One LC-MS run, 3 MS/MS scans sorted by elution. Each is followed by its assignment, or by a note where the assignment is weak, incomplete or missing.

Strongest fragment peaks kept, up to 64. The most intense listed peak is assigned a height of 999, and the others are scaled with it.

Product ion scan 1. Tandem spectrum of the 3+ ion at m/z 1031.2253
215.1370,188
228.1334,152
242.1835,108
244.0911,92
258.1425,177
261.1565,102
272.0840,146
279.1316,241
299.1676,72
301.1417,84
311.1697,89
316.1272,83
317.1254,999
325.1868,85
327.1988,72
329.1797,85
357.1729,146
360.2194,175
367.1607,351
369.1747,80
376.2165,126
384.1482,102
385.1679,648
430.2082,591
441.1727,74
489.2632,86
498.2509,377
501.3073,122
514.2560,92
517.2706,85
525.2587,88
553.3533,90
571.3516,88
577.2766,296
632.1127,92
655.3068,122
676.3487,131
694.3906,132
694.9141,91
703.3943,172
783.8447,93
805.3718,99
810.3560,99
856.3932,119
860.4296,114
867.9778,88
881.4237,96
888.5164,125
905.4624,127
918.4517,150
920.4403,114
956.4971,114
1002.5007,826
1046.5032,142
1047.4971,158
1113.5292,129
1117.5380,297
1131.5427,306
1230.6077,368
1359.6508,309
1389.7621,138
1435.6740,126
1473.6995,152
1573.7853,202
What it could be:
* (cam)-MQIFVKTLTGKTITLEVEPSDTIENVK, 0.70
Precursor neutral mass: 3090.654 Da
Identified fragments: y3 +NVK (360.2194), y4 +E (489.2632), y6 +TI (703.3943), y9 +PSD (1002.5007), y10 +E (1131.5427), y11 +V (1230.6077), y12 +E (1359.6508), y14 +TL (1573.7853), b2 +(cam)-MQ (317.1254), b3 +I (430.2082), b4 +F (577.2766), b5 +V (676.3487), y10-H2O (1113.5292), b12-H2O 2+ (694.3906), internal TL (215.1370), internal EN (244.0911), internal IF (261.1565), internal IEN (357.1729)

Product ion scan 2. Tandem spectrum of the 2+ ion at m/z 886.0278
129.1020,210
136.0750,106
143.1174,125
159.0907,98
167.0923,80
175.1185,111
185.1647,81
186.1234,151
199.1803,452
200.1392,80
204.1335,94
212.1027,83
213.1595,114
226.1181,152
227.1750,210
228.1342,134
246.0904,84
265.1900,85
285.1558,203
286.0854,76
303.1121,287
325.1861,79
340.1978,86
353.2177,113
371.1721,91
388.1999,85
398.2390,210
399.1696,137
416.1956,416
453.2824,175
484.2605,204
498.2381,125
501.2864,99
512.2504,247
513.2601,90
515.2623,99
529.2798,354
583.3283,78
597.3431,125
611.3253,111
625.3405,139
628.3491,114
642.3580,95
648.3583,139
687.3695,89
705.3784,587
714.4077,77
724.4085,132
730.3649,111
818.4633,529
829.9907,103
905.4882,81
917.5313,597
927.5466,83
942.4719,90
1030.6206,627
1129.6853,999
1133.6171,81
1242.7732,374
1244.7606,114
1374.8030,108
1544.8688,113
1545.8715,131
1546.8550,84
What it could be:
* LLGNMIVIVLGHH(cam)LGK, 0.35
* LLGNMIVIVLGH(cam)HLGK, 0.35
Precursor neutral mass: 1770.041 Da
Identified fragments, taking the likeliest candidate: y2 +GK (204.1335), y5 +HH(cam)L (648.3583), y6 +G (705.3784), y7 +L (818.4633), y8 +V (917.5313), y9 +I (1030.6206), y10 +V (1129.6853), y11 +I (1242.7732), y14 +GNM (1544.8688), b2 +LL (227.1750), b4 +GN (398.2390), b5 +M (529.2798), b6 +I (642.3580), y1-H2O (129.1020), y2-H2O (186.1234), b5-NH3 (512.2504), b6-NH3 (625.3405), b7-NH3 (724.4085), a2 (199.1803), a5 (501.2864), internal IV-CO (185.1647), internal IV (213.1595), internal NM (246.0904), internal LGN (285.1558), internal GNM (303.1121), internal LGNM (416.1956), b5-NH3 13C (513.2601), y14 13C (1545.8715), y14 13C2 (1546.8550)

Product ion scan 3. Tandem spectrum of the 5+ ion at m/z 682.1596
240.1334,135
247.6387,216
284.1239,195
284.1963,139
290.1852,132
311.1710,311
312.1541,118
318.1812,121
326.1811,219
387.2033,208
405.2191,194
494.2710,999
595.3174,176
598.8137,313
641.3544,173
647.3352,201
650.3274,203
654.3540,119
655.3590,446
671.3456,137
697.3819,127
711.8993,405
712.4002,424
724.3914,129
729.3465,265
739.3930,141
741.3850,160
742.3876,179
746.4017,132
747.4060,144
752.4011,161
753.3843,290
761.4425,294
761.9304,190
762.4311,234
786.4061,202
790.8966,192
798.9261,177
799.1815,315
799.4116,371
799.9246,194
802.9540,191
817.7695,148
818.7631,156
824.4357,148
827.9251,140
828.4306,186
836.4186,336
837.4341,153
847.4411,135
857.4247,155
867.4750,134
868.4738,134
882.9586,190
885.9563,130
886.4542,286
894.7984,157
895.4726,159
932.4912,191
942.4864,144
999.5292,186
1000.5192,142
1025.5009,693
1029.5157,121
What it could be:
* VDPVNFKLLSHC(cam)LLVTLASHHPADFTPAVHA, 0.90
Error: -1.2 ppm
Precursor neutral mass: 3405.762 Da
Order not fixed by the main ion series: V1-P3, N5-L13, T16-L17, A18-H21, P22-A23, P27-A28, V29-A31
Identified fragments: y3 +VHA (326.1811), y5 +PA (494.2710), y5 2+ (247.6387), y6 +T (595.3174), y7 +F (742.3876), y8 +D (857.4247), y10 +PA (1025.5009), y14 2+ (729.3465), y16 2+ +TL (836.4186), y17 2+ +V (885.9563), y18 2+ +L (942.4864), y27 3+ (999.5292), b3 +VDP (312.1541), b15 2+ (868.4738), internal PAD (284.1239), internal PVN (311.1710), internal C(cam)LL (387.2033), internal PAVH (405.2191)

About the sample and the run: Recorded for this sample: material: lung. The protein sample was treated with trypsin for digestion. Fragmentation: HCD.